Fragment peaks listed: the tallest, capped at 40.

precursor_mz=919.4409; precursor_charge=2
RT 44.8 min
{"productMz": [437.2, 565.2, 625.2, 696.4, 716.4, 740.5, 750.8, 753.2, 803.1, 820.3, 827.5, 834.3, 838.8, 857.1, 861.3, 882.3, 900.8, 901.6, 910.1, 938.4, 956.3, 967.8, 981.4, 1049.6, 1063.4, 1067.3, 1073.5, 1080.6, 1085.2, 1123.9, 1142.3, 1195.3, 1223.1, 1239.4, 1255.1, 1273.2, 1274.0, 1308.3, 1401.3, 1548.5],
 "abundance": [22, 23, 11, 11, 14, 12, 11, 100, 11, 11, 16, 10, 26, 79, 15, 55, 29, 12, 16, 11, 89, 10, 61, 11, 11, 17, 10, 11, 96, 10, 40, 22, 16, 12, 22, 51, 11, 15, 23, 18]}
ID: GIETELDVVEGMQFDR
Estimated probability: 99%
Modified residues: none
Calculated mass: 1836.8564 Da
Precursor error: +5.9 ppm
Share of listed intensity explained: 73%
Cleavages seen: 10 of 15
Organism: Trichococcus patagoniensis
Observed mass: 1836.867 Da
What each peak is: y6 at 753.2 | b10 at 1085.2 | b9 at 956.3 | b8 at 857.1 | y8 at 981.4 | y7 at 882.3 | b12 at 1273.2 | b11 at 1142.3 | y4 at 565.2 | b13 at 1401.3 | y10 at 1195.3 | y3 at 437.2 | b14 at 1548.5 | b10-18 at 1067.3 | precursor-18^2+ at 910.1 | y11 at 1308.3 | b12 M+1 at 1274.0 | b9-18 at 938.4 | b6-18 at 625.2 | y14^2+ at 834.3

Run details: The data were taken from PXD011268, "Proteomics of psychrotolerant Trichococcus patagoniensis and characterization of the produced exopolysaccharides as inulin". This one is from Trichococcus patagoniensis. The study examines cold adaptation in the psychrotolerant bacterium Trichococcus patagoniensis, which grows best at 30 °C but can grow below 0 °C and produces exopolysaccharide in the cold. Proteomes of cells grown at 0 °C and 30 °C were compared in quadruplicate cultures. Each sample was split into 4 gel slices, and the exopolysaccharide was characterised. Cells lysed by French press; 40 µg protein run briefly on SDS gel, Coomassie stained, reduced and carbamidomethylated, cut into 4 slices, in-gel trypsin digestion; nanoLC–LTQ-Orbitrap XL MS/MS. Sample conditions: strain: DSM 18806T; material: cells; treatment: growth at 30 °C; extract: French press lysate, in-gel tryptic digest; fraction: gel slice b. Proteins were cut into peptides with trypsin. The spectra were recorded with CID fragmentation. Fragment tolerance: 0.5 m/z.